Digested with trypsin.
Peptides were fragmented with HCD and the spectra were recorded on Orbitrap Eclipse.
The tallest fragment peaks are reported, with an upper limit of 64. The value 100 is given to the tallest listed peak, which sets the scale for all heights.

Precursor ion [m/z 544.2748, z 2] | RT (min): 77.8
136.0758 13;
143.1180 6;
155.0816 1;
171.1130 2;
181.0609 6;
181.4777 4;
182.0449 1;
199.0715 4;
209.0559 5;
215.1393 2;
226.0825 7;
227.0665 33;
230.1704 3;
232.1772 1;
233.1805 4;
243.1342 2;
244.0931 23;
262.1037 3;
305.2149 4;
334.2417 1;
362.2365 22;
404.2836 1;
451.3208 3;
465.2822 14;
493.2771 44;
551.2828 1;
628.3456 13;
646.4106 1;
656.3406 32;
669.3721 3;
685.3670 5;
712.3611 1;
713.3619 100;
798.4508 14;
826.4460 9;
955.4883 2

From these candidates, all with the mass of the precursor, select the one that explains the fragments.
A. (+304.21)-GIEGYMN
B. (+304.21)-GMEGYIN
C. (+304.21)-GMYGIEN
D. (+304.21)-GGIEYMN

Answer: C

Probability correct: 98%
Peak labels: 136.08: immonium Y; 143.12: internal GI-CO; 171.11: internal GI; 215.14: internal IE-CO; 243.13: internal IE; 244.09: y2-H2O; 262.10: y2; 305.21: tag ion; 334.24: a1; 362.24: b1; 465.28: a2; 493.28: b2; 628.35: a3; 656.34: b3; 685.37: a4; 713.36: b4; 798.45: a5; 826.45: b5; 955.49: b6